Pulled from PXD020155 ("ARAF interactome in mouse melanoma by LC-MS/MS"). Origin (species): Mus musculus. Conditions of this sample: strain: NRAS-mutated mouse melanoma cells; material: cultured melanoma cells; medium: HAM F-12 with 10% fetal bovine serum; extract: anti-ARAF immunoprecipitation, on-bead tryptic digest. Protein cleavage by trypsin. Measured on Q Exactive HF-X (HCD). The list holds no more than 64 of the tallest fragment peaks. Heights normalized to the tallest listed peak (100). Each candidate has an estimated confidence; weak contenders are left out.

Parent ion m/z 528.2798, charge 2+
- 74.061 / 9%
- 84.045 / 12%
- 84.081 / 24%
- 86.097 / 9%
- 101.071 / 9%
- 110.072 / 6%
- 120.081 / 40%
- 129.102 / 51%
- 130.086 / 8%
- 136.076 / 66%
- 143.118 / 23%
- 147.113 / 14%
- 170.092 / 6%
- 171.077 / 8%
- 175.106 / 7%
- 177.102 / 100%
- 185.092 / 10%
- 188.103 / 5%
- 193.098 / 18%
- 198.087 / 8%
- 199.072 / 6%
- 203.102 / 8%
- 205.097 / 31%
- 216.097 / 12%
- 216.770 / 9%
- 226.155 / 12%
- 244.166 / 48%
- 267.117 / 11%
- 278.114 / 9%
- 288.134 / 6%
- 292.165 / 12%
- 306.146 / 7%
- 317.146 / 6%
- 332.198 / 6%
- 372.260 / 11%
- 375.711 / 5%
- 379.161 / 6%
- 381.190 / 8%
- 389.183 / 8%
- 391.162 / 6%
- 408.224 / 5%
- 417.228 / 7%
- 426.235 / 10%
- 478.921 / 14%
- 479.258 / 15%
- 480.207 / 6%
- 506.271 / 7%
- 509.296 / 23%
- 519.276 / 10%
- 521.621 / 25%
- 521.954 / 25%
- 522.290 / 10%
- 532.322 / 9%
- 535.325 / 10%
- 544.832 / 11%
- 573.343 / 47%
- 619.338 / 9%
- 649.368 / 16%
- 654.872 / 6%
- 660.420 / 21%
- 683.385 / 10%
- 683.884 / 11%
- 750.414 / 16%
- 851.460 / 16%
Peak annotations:
74.061 → imm. T
84.081 → imm. K-NH3
120.081 → imm. F
129.102 → y1-H2O
130.086 → y1-NH3
136.076 → imm. Y
147.113 → y1
177.102 → a2
185.092 → int. TT-H2O
188.103 → int. TN-CO
198.087 → int. TN-H2O
203.102 → int. TT
205.097 → b2
216.097 → int. TN
226.155 → y2-H2O
244.166 → y2
278.114 → int. NY
288.134 → b3-H2O
292.165 → int. YK
306.146 → b3
317.146 → int. TTN
372.260 → y3
375.711 → y6++
379.161 → int. TNY
389.183 → b4-H2O
417.228 → y7-H2O++
426.235 → y7++
480.207 → int. TTNY
519.276 → parent-H2O++
535.325 → y4
649.368 → y5
750.414 → y6
851.460 → y7
Leading candidate: GFTTNYKPK (0.99)
Mass error: +0.3 ppm | Intensity explained: 61% | Backbone bonds with an ion: 7 of 8 | Protein: Mitochondrial tRNA methylthiotransferase CDK5RAP1 (Cdk5rap1, Q8BTW8) | Precursor neutral mass: 1054.545 Da